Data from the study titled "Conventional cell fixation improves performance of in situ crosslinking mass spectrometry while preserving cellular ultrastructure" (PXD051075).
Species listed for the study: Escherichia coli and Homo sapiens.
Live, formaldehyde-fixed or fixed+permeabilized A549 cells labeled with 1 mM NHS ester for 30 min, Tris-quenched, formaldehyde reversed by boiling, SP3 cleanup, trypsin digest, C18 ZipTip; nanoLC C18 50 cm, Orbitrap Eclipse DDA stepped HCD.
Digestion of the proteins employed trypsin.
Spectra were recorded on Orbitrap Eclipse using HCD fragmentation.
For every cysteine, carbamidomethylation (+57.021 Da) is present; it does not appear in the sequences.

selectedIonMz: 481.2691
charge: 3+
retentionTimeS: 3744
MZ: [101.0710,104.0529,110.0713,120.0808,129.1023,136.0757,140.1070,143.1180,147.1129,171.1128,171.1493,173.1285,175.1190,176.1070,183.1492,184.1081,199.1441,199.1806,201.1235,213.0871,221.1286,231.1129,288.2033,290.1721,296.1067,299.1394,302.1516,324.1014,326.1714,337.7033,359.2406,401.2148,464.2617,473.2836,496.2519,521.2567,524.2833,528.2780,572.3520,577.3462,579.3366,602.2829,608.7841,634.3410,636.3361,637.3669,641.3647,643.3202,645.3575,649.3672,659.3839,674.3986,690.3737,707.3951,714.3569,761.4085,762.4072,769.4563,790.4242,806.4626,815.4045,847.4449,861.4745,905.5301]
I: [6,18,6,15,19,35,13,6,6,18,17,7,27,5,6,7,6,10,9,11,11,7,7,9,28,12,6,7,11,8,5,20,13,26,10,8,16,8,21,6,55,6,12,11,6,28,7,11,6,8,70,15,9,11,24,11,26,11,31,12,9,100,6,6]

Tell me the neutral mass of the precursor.
1440.785 Da, obtained as 3 × (m/z − 1.00728).

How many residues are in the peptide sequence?
13 residues in total.

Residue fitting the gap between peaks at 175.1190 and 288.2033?
They sit 113.0843 apart, and that matches leucine or isoleucine (L/I) (residue mass 113.0841).

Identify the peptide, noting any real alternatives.
#1 NPPDIVVQPGHIR [99%]

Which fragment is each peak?
- 101.0710: immonium Q
- 110.0713: immonium H
- 175.1190: y1+
- 184.1081: a2+
- 288.2033: y2+
- 290.1721: y5++
- 579.3366: y5+
- 634.3410: b12++
- 636.3361: b6+
- 690.3737: y6-NH3+
- 707.3951: y6+
- 806.4626: y7+
- 905.5301: y8+
Likely also present: IGMSVNAIR, charge 2, m/z 480.77; its peaks: b2+ 171.1128, b3+ 302.1516, y3+ 359.2406, y4+ 473.2836, y5+ 572.3520, y6+ 659.3839, y7+ 790.4242, y8+ 847.4449